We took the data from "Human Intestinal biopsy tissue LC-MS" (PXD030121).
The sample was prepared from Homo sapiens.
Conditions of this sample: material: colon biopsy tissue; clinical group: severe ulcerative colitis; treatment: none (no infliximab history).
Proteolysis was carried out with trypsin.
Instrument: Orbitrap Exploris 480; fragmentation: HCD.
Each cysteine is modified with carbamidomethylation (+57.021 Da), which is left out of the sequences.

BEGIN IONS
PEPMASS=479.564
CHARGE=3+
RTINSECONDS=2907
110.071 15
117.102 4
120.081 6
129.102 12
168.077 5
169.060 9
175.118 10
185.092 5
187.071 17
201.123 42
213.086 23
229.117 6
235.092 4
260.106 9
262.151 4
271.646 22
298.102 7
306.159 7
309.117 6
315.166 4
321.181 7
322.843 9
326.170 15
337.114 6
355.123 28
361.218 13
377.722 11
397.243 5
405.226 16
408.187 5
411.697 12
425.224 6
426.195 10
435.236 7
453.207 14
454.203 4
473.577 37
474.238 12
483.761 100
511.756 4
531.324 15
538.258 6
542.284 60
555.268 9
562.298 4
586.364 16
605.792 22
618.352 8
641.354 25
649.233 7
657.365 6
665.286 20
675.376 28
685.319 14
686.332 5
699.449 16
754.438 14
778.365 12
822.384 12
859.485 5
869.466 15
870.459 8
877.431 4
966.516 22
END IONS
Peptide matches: {"MMADEALGSGLVSR": 0.90}
Bond coverage: 8 of 13 | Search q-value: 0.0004 | Protein's organism: Homo sapiens
Fragment ions: y1 (175.118), a2 (235.092), y2 (262.151), y3 (361.218), y5 (531.324), y6 (618.352), b6 (649.233), y7-H2O (657.365), y7 (675.376), y9 (859.485)
Probably co-isolated: QGEGVPDLVHVMR/3 at m/z 479.58, with y2 (306.159), y3 (405.226), y4 (542.284), y5 (641.354), y6 (754.438), y7 (869.466), y8 (966.516)